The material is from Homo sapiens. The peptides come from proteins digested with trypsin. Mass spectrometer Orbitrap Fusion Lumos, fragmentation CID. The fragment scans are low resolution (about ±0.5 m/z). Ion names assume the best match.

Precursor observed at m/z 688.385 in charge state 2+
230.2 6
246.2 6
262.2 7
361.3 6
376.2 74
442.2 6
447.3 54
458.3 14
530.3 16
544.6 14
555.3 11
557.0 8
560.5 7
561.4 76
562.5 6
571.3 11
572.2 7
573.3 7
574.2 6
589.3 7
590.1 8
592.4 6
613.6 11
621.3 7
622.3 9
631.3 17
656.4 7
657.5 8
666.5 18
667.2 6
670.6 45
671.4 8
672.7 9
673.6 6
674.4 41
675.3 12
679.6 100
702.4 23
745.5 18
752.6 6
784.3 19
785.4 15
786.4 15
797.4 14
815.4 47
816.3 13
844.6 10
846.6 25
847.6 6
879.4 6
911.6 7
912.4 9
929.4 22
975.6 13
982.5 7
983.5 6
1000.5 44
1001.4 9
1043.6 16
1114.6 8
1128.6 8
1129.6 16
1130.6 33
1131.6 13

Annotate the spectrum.
376.2 y1 +K[+229.1629], 447.3 y2 +A, 561.4 y3 +N, 674.4 y4 +L, 745.5 y5 +A, 846.6 y6 +T, 975.6 y7 +E, 530.3 b5, 631.3 b6 +T, 702.4 b7 +A, 815.4 b8 +L, 929.4 b9 +N, 1000.5 b10 +A, 656.4 y4-H2O, 657.5 y4-NH3, 797.4 b8-H2O, 911.6 b9-H2O, 912.4 b9-NH3, 982.5 b10-H2O, 679.6 precursor-H2O²⁺, 562.5 y3 13C, 675.3 y4 13C, 816.3 b8 13C, 847.6 y6 13C, 1001.4 b10 13C

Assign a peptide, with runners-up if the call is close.
DTALETALNAK[+229.1629]
Chance of being right: 0.99
Alternative assignments: nothing close

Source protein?
SWI/SNF-related matrix-associated actin-dependent regulator of chromatin subfamily A member 4 (SMARCA4, P51532), residues 427 to 437.

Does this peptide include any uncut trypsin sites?
It has none.

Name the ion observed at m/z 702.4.
The peak at m/z 702.4 is b7: the first 7 residues (DTALETA), charge 1+.

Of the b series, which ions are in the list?
b5, b6, b7, b8, b9 and b10.